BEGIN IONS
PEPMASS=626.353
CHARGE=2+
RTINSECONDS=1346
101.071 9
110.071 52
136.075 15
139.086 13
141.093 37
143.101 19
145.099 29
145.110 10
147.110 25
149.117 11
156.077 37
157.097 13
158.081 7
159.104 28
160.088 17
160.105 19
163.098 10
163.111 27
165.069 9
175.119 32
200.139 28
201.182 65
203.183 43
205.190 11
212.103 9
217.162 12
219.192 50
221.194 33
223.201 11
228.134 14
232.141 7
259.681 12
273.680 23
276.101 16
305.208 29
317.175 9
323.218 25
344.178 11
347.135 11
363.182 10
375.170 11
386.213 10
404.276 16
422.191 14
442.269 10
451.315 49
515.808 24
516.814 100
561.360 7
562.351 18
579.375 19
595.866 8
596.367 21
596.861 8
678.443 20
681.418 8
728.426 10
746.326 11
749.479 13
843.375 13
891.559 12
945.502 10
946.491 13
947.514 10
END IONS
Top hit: NIM[+15.9949]QAVQK[+304.2054], probability 0.90
Modified residues: oxidation on M3 and an iTRAQ 8-plex tag on K8; Bond coverage: 6 of 7; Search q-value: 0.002
Identified fragments: 101.071 is Q immonium, 200.139 is a2, 228.134 is b2, 375.170 is b3, 451.315 is y1, 561.360 is y2-H2O, 562.351 is y2-NH3, 579.375 is y2, 678.443 is y3, 749.479 is y4

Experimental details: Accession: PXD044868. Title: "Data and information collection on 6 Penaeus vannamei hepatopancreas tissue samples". Taxonomy: Penaeus vannamei. The digest was prepared with trypsin. Spectra from Q Exactive HF.